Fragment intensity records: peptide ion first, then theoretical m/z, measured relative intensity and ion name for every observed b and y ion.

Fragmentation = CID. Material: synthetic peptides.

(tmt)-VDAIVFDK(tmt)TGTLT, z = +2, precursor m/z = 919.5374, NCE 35
peak(329.239, 13) [b_1]  peak(444.266, 44) [b_2]  peak(492.266, 5) [y_5]  peak(515.303, 22) [b_3]  peak(605.848, 4) [y_9^2+]
peak(628.387, 40) [b_4]  peak(662.390, 9) [y_10^2+]  peak(724.432, 25) [b_9^2+]  peak(727.455, 42) [b_5]  peak(752.942, 47) [b_10^2+]
peak(755.422, 15) [y_12^2+]  peak(803.466, 75) [b_11^2+]  peak(849.524, 69) [y_6]  peak(860.008, 100) [b_12^2+]  peak(874.524, 33) [b_6]
peak(964.551, 9) [y_7]  peak(989.551, 60) [b_7]  peak(1111.620, 20) [y_8]  peak(1210.688, 38) [y_9]  peak(1323.772, 7) [y_10]
peak(1346.808, 5) [b_8]  peak(1394.809, 16) [y_11]  peak(1509.836, 13) [y_12]

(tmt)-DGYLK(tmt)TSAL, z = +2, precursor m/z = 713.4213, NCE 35
peak(345.197, 41) [b_1]  peak(374.742, 2) [y_5^2+]  peak(402.219, 9) [b_2]  peak(512.816, 13) [y_7^2+]  peak(518.316, 47) [b_5^2+]
peak(565.282, 26) [b_3]  peak(568.839, 52) [b_6^2+]  peak(612.355, 100) [b_7^2+]  peak(647.874, 95) [b_8^2+]  peak(678.366, 19) [b_4]
peak(748.477, 29) [y_5]  peak(861.561, 24) [y_6]  peak(1024.624, 8) [y_7]  peak(1035.624, 4) [b_5]  peak(1081.646, 55) [y_8]
peak(1136.672, 2) [b_6]

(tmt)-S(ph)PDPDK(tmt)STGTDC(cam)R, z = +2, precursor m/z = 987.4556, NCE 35
peak(335.150, 28) [y_2]  peak(397.169, 14) [b_1]  peak(577.295, 6) [y_8^2+]  peak(589.797, 4) [b_6^2+]  peak(608.246, 10) [y_5]
peak(609.248, 63) [b_3]  peak(633.313, 2) [b_7^2+]  peak(634.809, 1) [y_9^2+]  peak(683.335, 26) [y_10^2+]  peak(709.293, 5) [y_6]
peak(789.375, 14) [y_12^2+]  peak(796.325, 7) [y_7]  peak(820.384, 2) [b_11^2+]  peak(821.328, 30) [b_5]  peak(900.400, 8) [b_12^2+]
peak(1153.583, 46) [y_8]  peak(1178.586, 1) [b_6]  peak(1268.610, 2) [y_9]  peak(1365.663, 100) [y_10]  peak(1366.666, 46) [b_8]
peak(1577.743, 14) [y_12]  peak(1639.762, 19) [b_11]